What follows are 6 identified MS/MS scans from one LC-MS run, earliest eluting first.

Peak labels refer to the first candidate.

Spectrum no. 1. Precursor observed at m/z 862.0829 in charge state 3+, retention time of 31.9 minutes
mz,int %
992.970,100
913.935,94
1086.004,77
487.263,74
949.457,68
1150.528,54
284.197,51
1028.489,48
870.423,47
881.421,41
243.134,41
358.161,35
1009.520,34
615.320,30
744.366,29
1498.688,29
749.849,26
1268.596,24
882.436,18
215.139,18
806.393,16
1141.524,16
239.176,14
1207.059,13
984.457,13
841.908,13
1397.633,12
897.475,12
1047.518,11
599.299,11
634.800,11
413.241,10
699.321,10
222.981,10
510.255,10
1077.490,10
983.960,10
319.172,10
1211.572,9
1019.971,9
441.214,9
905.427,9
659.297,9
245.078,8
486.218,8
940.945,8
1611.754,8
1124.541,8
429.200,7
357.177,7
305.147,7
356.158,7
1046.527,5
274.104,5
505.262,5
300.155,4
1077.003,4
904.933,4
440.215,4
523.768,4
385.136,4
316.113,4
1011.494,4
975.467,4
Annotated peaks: 319.17 y3, 487.26 y5, 615.32 y6, 744.37 y7, 881.42 y8, 441.21 y8++, 1009.52 y9, 505.26 y9++, 1124.54 y10, 1211.57 y11, 1268.60 y12, 634.80 y12++, 1397.63 y13, 699.32 y13++, 1498.69 y14, 749.85 y14++, 1611.75 y15, 806.39 y15++, 841.91 y16++, 870.42 y17++, 913.94 y18++, 949.46 y19++, 992.97 y20++, 1028.49 y21++, 1086.00 y22++, 1150.53 y23++, 1207.06 y24++, 284.20 b3, 413.24 b4, 599.30 b6, 904.93 y18-H2O++, 905.43 y18-NH3++, 940.95 y19-NH3++, 983.96 y20-H2O++, 984.46 y20-NH3++, 1019.97 y21-NH3++, 1077.00 y22-H2O++, 1077.49 y22-NH3++, 1141.52 y23-H2O++, 510.26 b5-H2O, 215.14 LT internal, 243.13 LE internal, 245.08 ED internal, 274.10 DAS internal, 316.11 EDA internal, 358.16 LED internal, 429.20 LEDA internal
Potential peptides:
1. GLLEDASASGALTEGSDKHEQPASGR via the M+1 peak - 0.99
Modified residues: none
Elemental formula: C105H171N33O43
Matched intensity: 90%
Backbone bonds with an ion: 21 of 25

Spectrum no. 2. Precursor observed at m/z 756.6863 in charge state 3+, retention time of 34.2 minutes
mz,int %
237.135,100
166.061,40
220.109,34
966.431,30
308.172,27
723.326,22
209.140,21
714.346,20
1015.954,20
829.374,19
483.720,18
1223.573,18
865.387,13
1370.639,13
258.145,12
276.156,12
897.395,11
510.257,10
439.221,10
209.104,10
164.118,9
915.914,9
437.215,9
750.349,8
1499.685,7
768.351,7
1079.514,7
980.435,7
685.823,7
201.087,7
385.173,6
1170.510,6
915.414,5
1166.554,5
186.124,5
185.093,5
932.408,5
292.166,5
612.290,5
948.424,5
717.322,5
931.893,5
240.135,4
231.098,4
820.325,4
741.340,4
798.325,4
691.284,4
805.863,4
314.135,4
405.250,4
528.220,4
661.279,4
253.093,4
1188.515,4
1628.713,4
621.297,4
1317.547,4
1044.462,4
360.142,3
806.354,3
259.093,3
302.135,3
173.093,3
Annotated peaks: 276.16 y2, 439.22 y3, 510.26 y4, 714.35 y6, 829.37 y7, 966.43 y8, 483.72 y8++, 1079.51 y9, 1166.55 y10, 1223.57 y11, 612.29 y11++, 1370.64 y12, 685.82 y12++, 1499.69 y13, 750.35 y13++, 1628.71 y14, 865.39 y15++, 915.91 y16++, 980.44 y17++, 1015.95 y18++, 723.33 y19+++, 237.14 b2, 308.17 b3, 437.22 b4, 768.35 b7, 897.40 b8, 1044.46 b9, 1188.52 b11, 805.86 b15++, 258.15 y2-H2O, 948.42 y8-H2O, 741.34 y13-H2O++, 806.35 y14-NH3++, 621.30 b6-H2O, 1170.51 b11-H2O, 209.14 a2, 173.09 AE-CO internal, 201.09 AE internal, 209.10 HA internal, 231.10 ET internal, 253.09 HD internal, 259.09 EE internal, 302.14 AET internal, 360.14 TEE internal
Potential peptides:
1. VHAETTEEFGSIHDGFAYEK via the M+1 peak - 0.99
Modified residues: none
Elemental formula: C101H143N25O35
Matched intensity: 77%
Backbone bonds with an ion: 18 of 19

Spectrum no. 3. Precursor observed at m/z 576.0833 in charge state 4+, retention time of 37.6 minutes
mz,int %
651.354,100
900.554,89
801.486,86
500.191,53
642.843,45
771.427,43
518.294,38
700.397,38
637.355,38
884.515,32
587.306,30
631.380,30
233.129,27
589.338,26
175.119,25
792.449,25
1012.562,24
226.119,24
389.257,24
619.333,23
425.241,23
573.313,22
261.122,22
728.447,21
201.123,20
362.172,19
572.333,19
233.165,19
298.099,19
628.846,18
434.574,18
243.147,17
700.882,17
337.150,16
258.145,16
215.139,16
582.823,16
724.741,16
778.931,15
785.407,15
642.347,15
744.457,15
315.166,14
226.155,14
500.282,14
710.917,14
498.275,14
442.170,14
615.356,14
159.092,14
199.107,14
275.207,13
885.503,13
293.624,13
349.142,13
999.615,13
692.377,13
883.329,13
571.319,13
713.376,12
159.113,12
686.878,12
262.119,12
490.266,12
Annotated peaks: 275.21 y2, 389.26 y3, 518.29 y4, 631.38 y5, 744.46 y6, 801.49 y7, 900.55 y8, 999.62 y9, 710.92 y13++, 792.45 y14++, 724.74 y19+++, 226.16 b2, 490.27 b4, 589.34 b5, 582.82 b10++, 651.35 b11++, 434.57 b11+++, 700.88 b12++, 778.93 b14++, 500.28 y4-H2O, 571.32 b5-H2O, 700.40 b6-NH3, 642.35 b11-H2O++, 642.84 b11-NH3++, 692.38 b12-NH3++, 201.12 TV internal, 233.13 PY-CO internal, 243.15 NK internal, 261.12 PY internal, 362.17 PYT internal
Potential peptides:
1. KPYTVKYGLNHVVGLIENKK via the M+1 peak - 0.99
Modified residues: none
Elemental formula: C107H174N28O28
Matched intensity: 55%
Backbone bonds with an ion: 15 of 19
Protein: 60S ribosomal protein L8 (BJF96_g85, A0A2J8CGX8)
Protein's organism: Verticillium dahliae

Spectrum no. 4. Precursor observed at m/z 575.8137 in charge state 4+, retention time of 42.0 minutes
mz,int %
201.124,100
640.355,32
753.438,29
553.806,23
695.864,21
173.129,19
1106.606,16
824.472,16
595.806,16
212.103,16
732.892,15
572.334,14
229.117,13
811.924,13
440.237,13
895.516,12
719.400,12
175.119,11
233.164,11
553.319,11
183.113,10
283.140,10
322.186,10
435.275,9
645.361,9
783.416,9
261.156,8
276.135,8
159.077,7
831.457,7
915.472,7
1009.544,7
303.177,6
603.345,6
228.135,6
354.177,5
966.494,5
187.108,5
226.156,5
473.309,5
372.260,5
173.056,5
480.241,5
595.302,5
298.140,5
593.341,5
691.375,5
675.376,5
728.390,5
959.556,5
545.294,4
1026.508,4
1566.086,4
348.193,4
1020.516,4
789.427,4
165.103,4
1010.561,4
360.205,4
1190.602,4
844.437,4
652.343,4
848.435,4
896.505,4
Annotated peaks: 175.12 y1, 303.18 y2, 440.24 y3, 553.32 y4, 640.36 y5, 753.44 y6, 824.47 y7, 895.52 y8, 1009.54 y9, 844.44 y16++, 691.38 y20+++, 228.14 b3, 1106.61 b12, 553.81 b12++, 695.86 y13-H2O++, 545.29 b12-NH3++, 283.14 PNA internal, 322.19 LAH internal, 354.18 PNAA internal, 435.28 LLAH internal
Potential peptides:
1. GAVSLLAHAANTSPNAALSLHQR via the M+1 peak - 0.98
Modified residues: none
Elemental formula: C98H163N33O31
Matched intensity: 38%
Backbone bonds with an ion: 12 of 22

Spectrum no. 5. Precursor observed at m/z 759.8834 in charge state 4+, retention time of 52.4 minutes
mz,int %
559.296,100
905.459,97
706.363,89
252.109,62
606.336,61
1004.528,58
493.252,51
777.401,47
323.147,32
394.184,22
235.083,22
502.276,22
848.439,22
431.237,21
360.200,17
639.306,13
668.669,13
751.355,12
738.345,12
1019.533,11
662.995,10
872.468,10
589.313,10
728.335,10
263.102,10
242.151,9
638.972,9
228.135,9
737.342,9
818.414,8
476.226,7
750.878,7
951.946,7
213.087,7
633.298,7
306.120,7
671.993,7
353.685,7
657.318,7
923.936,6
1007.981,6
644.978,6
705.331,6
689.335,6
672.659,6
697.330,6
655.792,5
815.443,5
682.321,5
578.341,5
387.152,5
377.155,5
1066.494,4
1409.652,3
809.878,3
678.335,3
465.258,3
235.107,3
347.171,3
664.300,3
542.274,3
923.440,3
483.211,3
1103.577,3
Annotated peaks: 360.20 y3, 431.24 y4, 502.28 y5, 559.30 y6, 706.36 y7, 353.69 y7++, 777.40 y8, 848.44 y9, 905.46 y10, 1004.53 y11, 252.11 b2, 323.15 b3, 394.18 b4, 493.25 b5, 606.34 b6, 818.41 b8, 809.88 b14++, 923.44 b16++, 644.98 b17+++, 542.27 y6-NH3, 689.34 y7-NH3, 235.08 b2-NH3, 306.12 b3-NH3, 377.16 b4-NH3, 476.23 b5-NH3, 589.31 b6-NH3, 1007.98 b18-NH3++, 465.26 a5, 578.34 a6, 213.09 PD internal, 228.14 LN internal, 242.15 AAV internal, 347.17 GAAF internal, 923.94 b16++ isotope
Potential peptides:
1. NHAAVLPDC(cam)NKNHFLNSVVGAAFGAAGQR via the M+1 peak - 0.85
2. NHAAVLPDC(cam)NKNHFLN(deam)SVVGAAFGAAGQR - 0.10
Modified residues: carbamidomethylation on C9
Elemental formula: C131H203N43O39S
Matched intensity: 80%
Backbone bonds with an ion: 18 of 28

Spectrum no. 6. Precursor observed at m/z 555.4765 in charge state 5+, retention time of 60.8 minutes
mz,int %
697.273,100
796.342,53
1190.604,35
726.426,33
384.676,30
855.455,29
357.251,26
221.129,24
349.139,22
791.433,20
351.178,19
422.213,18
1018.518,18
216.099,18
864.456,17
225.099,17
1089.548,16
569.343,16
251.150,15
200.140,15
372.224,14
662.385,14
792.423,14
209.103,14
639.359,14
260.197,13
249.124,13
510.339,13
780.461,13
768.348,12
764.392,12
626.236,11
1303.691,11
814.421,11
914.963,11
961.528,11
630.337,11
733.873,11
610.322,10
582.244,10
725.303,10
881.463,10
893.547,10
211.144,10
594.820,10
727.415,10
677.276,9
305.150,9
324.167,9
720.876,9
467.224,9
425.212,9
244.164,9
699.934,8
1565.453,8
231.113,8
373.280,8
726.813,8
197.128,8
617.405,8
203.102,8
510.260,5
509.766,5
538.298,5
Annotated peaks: 260.20 y2, 373.28 y3, 510.34 y4, 726.43 y6, 855.46 y7, 1018.52 y8, 509.77 y8++, 1089.55 y9, 1190.60 y10, 1303.69 y11, 720.88 y12++, 764.39 y13++, 864.46 y15++, 914.96 y16++, 610.32 y16+++, 351.18 b4, 422.21 b5, 582.24 b6, 697.27 b7, 349.14 b7++, 796.34 b8, 768.35 a8, 203.10 TT internal, 209.10 AH internal, 221.13 FT-CO internal, 225.10 SH internal, 231.11 FT-H2O internal, 249.12 FT internal, 251.15 HI internal, 324.17 VSH internal, 425.21 TVSH internal, 467.22 SEHL internal
Potential peptides:
1. AAAHAC(cam)DVFTTVSHITAYESEHLLK via the M+2 peak - 0.99
Modified residues: carbamidomethylation on C6
Elemental formula: C122H187N33O39S
Matched intensity: 61%
Backbone bonds with an ion: 18 of 24
Protein: Glycogen [starch] synthase (VDGE_01389, A0A444RV26)
Protein's organism: Verticillium dahliae

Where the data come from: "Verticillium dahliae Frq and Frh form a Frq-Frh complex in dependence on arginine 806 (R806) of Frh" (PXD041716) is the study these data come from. Sample species: Verticillium dahliae JR2. Mycelia grown 2 days in simulated xylem medium in light; GFP-trap pull-down; chloroform-methanol extraction; trypsin digestion with RapiGest; StageTip cleanup; LC-MS/MS on Q Exactive HF (HCD); MaxQuant/Perseus label-free analysis. The sample: strain: JR2; material: mycelium; medium: simulated xylem medium (liquid); time: 2 days. Proteolytic enzyme: trypsin. MS2 spectra: HCD, acquired on Q Exactive HF.